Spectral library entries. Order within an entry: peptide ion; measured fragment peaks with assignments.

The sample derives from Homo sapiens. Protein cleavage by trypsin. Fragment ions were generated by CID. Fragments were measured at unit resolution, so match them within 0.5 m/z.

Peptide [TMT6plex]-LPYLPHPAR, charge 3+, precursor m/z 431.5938
> 166.08 42
> 175.10 57 <y1+>
> 207.23 95
> 235.18 329
> 240.79 115 <y4++>
> 288.45 63
> 289.32 794 <y5++>
> 312.88 324
> 335.50 99
> 343.25 999 <y3+ or b1+>
> 344.28 149
> 345.89 58 <y6++>
> 354.73 40
> 358.87 52 <b4++>
> 376.28 94
> 399.48 39
> 402.75 43
> 410.78 51
> 419.93 64
> 422.92 65
> 425.60 170 <p-H2O+++>
> 459.20 43
> 461.99 128
> 473.39 36
> 475.98 325 <b6++ or y8++>
> 480.21 195 <y4+>
> 481.30 48 <y4+ isotope>
> 504.46 37
> 569.08 87
> 577.33 926 <y5+>
> 578.46 219 <y5+ isotope>
> 598.31 45
> 602.60 77
> 603.40 734 <b3+>
> 604.39 201 <b3+ isotope>
> 624.37 68
> 669.38 109
> 688.41 46
> 716.38 708 <b4+>
> 717.43 223 <b4+ isotope>
Confidence: firm, 99%

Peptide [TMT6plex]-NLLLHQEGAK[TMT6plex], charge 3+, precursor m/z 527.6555
> 230.22 88
> 372.34 395
> 376.28 312 <y1+>
> 377.20 55 <y1+ isotope>
> 381.44 72 <y5++>
> 397.01 116
> 398.29 74
> 410.94 458 <b5++>
> 419.38 322
> 432.52 75
> 447.31 140 <y2+>
> 449.85 340 <y6++>
> 460.73 79
> 474.94 904 <b6++>
> 504.29 665 <y3+>
> 505.37 83 <y3+ isotope>
> 506.31 183 <y7++>
> 511.32 175
> 516.14 88
> 518.85 73
> 522.01 999 <p-H2O+++>
> 539.45 418 <b7++>
> 544.38 230
> 568.06 193 <b8++>
> 570.34 208 <b3+>
> 603.49 132 <b9++>
> 615.26 65 <y4-H2O+>
> 633.35 575 <y4+>
> 634.41 159 <y4+ isotope>
> 683.43 636 <b4+>
> 684.43 175 <b4+ isotope>
> 713.05 104
> 714.00 67
> 744.39 116 <y5-NH3+>
> 761.35 251 <y5+>
> 762.45 59 <y5+ isotope>
> 792.61 56
> 820.48 301 <b5+>
> 821.48 117 <b5+ isotope>
> 897.61 61
Confidence: firm, 99%

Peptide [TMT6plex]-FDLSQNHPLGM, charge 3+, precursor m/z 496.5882
> 149.94 34 <y1+>
> 207.04 136 <y2+>
> 337.69 44
> 346.66 101 <b4++>
> 347.53 28
> 376.18 51
> 398.79 110 <y7++>
> 401.73 146 <b5-H2O++>
> 417.06 36 <y4+>
> 421.38 28
> 422.78 30
> 433.38 44
> 442.23 189 <y8++>
> 442.86 36
> 444.20 29
> 447.17 72
> 451.45 27
> 465.67 29
> 474.33 93
> 475.38 30
> 481.02 32
> 485.08 108
> 487.73 228
> 490.67 84 <p-H2O+++>
> 536.41 121 <b7++>
> 584.51 28
> 605.32 216 <b3+>
> 632.43 45
> 633.47 28
> 641.20 455 <b9++>
> 641.84 345
> 651.04 32
> 660.78 72
> 661.71 33
> 668.19 147 <y6+>
> 670.03 999 <b10++>
> 692.13 60 <b4+>
> 693.43 38
> 796.25 94 <y7+>
> 797.52 38
Confidence: firm, 99%

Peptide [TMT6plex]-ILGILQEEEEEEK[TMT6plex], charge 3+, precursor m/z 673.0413
> 241.10 102
> 259.09 168
> 343.26 116 <b1+>
> 376.29 999 <y1+>
> 388.11 124
> 456.36 113 <b2+>
> 489.34 109
> 498.94 179 <b7++>
> 501.21 133
> 505.34 783 <y2+>
> 506.38 110 <y2+ isotope>
> 529.30 157
> 563.19 170 <b8++>
> 598.80 139
> 613.59 113
> 616.31 123 <y3-H2O+>
> 626.45 360 <b4+>
> 627.92 486 <b9++>
> 634.31 416 <y3+>
> 635.26 130 <y3+ isotope>
> 640.47 338
> 646.14 147
> 651.83 115
> 661.23 191
> 662.03 109
> 664.10 264
> 692.51 290 <b10++>
> 739.52 272 <b5+>
> 756.77 260
> 757.40 265 <b11++>
> 763.27 150 <y4+>
> 765.28 110
> 816.44 215
> 821.37 246 <b12++>
> 822.10 256
> 867.46 277 <b6+>
> 868.43 120 <b6+ isotope>
> 996.57 136 <b7+>
> 1125.65 125 <b8+>
> 1254.79 152 <b9+>
Confidence: firm, 99%

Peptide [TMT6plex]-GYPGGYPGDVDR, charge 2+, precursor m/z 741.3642
> 230.22 89
> 287.25 206 <b1+>
> 389.17 527 <y3+>
> 390.17 59 <y3+ isotope>
> 422.22 403 <a2+>
> 450.22 567 <b2+>
> 451.49 81
> 539.65 66
> 598.25 77 <y11++>
> 604.33 68 <b4+>
> 641.01 116
> 646.85 83
> 658.23 245 <y6+>
> 659.13 70 <y6+ isotope>
> 660.36 74
> 661.24 103 <b5+>
> 675.41 68
> 692.37 92
> 709.54 245
> 711.71 114
> 716.97 66
> 723.08 66
> 732.65 535 <p-H2O++>
> 796.37 174 <a6+>
> 824.39 537 <b6+>
> 825.38 135 <b6+ isotope>
> 858.39 70
> 1032.48 999 <y10+>
> 1033.56 269 <y10+ isotope>
> 1093.53 748 <b9+>
> 1094.61 253 <b9+ isotope>
> 1252.58 63
> 1307.64 338 <b11+>
> 1308.68 170 <b11+ isotope>
> 1323.66 101
> 1324.74 165
> 1325.71 125
> 1326.70 124
> 1327.71 126
> 1328.66 73
Confidence: firm, 99%